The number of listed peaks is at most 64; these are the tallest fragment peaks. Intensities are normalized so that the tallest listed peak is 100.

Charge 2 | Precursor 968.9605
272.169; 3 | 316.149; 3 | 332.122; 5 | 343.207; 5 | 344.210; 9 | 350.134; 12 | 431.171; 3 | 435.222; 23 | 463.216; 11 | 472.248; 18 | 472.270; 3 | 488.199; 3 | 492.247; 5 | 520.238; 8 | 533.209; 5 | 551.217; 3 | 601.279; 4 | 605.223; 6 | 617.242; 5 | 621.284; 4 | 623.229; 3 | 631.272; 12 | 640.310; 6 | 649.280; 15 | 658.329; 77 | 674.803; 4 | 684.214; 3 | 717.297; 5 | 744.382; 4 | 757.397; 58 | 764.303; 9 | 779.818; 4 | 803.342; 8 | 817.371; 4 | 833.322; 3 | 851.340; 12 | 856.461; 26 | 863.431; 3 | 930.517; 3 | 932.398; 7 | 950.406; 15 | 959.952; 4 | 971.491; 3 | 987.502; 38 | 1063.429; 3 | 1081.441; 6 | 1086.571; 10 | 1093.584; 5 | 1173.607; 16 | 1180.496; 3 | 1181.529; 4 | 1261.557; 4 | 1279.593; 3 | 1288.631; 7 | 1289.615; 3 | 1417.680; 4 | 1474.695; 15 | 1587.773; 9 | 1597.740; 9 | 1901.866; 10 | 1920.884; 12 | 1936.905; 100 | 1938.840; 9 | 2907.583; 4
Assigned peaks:
| m/z | ion |
|---|---|
| 272.169 | y2 |
| 343.207 | y3 |
| 472.248 | y4 |
| 658.329 | y5 |
| 757.397 | y6 |
| 856.461 | y7 |
| 987.502 | y8 |
| 1086.571 | y9 |
| 1173.607 | y10 |
| 1288.631 | y11 |
| 1417.680 | y12 |
| 1474.695 | y13 |
| 1587.773 | y14 |
| 350.134 | b3 |
| 463.216 | b4 |
| 520.238 | b5 |
| 649.280 | b6 |
| 764.303 | b7 |
| 851.340 | b8 |
| 950.406 | b9 |
| 1081.441 | b10 |
| 1279.593 | b12 |
| 640.310 | y5-H2O |
| 332.122 | b3-H2O |
| 631.272 | b6-H2O |
| 833.322 | b8-H2O |
| 932.398 | b9-H2O |
| 1063.429 | b10-H2O |
| 1261.557 | b12-H2O |
| 435.222 | a4 |
| 621.284 | a6 |
| 959.952 | parent-H2O++ |
| 1936.905 | parent |
| 316.149 | int SDI |
Suggested sequence: FSDIGEDSVMVVWEAPR - 0.99
Modified residues: none
Cleavages seen: 13 of 16
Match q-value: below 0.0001
Stretches of unproven order: F1-D3, P16-R17

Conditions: The digesting enzyme was trypsin. MS/MS acquired on timsTOF Pro.